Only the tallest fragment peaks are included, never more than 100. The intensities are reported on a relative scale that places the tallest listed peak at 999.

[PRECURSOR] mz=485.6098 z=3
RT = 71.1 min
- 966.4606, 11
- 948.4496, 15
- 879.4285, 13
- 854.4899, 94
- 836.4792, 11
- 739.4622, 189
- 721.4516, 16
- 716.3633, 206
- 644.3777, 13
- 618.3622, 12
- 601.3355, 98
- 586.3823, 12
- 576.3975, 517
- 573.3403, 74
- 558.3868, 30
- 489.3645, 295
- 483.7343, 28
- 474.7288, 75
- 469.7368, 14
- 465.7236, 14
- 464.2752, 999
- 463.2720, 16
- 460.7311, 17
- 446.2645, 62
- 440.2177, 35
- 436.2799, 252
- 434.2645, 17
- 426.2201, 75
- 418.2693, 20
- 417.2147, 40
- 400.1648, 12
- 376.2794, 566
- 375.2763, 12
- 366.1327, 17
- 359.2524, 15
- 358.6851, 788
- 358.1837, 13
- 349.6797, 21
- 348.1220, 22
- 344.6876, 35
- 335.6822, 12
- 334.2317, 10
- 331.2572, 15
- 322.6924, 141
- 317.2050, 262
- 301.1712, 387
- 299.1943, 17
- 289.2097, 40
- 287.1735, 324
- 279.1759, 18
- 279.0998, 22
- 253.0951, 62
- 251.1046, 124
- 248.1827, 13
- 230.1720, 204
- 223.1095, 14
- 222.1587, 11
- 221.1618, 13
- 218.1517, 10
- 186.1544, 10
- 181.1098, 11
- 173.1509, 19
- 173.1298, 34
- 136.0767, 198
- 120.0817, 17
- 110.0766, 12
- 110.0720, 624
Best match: (tmt)-SFHDYSIK(tmt)
Reliability: high
Mods: a TMT 6/10/11-plex tag on the N-terminus and a TMT 6/10/11-plex tag on K8
Formula: C62[13C]8H105N13[15N]2O18
Monoisotopic mass: 1453.7971 Da
Mass error: +7.2 ppm
Bond coverage: 7 of 7
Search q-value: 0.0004
Species: Desulfitobacterium hafniense
Assignments: H immonium = 110.0720, F immonium = 120.0817, Y immonium = 136.0767, YS-CO internal = 223.1095, tag ion = 230.1720, YS internal = 251.1046, HD internal = 253.0951, DY internal = 279.0998, a1 = 289.2097, b3 2+ = 301.1712, b1 = 317.2050, DYS-H2O internal = 348.1220, b4-H2O 2+ = 349.6797, b4 2+ = 358.6851, y1-NH3 = 359.2524, DYS internal = 366.1327, y1 = 376.2794, FHD internal = 400.1648, a2 = 436.2799, b5 2+ = 440.2177, b2-H2O = 446.2645, b2 = 464.2752, b6-H2O 2+ = 474.7288, b6 2+ = 483.7343, y2 = 489.3645, y3-H2O = 558.3868, a3 = 573.3403, y3 = 576.3975, b3 = 601.3355, b4 = 716.3633, y4-H2O = 721.4516, y4 = 739.4622, y5-H2O = 836.4792, y5 = 854.4899, b5 = 879.4285, b6-H2O = 948.4496, b6 = 966.4606

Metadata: The sample was sourced from Desulfitobacterium hafniense DCB-2. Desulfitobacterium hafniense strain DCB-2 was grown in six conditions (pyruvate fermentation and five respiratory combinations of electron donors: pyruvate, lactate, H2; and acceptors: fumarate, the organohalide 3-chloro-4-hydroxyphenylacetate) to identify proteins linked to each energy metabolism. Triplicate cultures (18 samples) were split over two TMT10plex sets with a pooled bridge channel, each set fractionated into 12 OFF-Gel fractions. Digest: trypsin. Recorded with HCD fragmentation (instrument: Orbitrap Fusion Lumos).